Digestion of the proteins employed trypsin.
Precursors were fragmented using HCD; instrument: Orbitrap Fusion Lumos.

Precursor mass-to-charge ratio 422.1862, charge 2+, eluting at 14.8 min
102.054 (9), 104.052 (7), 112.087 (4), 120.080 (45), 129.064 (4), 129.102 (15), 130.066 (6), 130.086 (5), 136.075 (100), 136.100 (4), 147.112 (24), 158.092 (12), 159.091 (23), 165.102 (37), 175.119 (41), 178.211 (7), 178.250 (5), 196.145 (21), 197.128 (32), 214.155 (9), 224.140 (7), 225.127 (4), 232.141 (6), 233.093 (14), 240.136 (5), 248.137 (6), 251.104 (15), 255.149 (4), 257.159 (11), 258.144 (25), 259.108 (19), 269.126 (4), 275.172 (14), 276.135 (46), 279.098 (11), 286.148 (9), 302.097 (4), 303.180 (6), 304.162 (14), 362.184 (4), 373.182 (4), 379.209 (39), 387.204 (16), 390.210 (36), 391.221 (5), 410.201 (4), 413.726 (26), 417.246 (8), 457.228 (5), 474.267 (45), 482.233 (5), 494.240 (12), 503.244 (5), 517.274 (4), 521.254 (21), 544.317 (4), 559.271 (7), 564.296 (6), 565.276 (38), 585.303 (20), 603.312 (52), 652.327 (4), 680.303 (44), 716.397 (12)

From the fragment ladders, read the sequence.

The precursor ion at m/z 422.1862 carries charge 2+, so its neutral mass is 842.358 Da.

y series (read from the C-terminus; start 19.018, water plus a proton):
y1 175.119: +156.101 = R
y2 232.141: +57.022 = G
y3 379.209: +147.068 = F
y4 494.240: +115.031 = D
y5 565.276: +71.036 = A
y6 680.303: +115.027 = D
Spacing between the final y ion and MH+: 163.06 = Y

Peptide match YDADFGR; calc. mass 842.356 Da.

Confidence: confident
What each peak is: {"136.075": "imm. Y", "120.080": "imm. F", "680.303": "y(6)", "175.119": "y(1)", "379.209": "y(3)", "565.276": "y(5)", "251.104": "a(2)", "494.240": "y(4)", "158.092": "y(1)-NH3", "279.098": "b(2)", "232.141": "y(2)", "362.184": "y(3)-NH3", "112.087": "imm. R-NH3", "302.097": "int DAD"}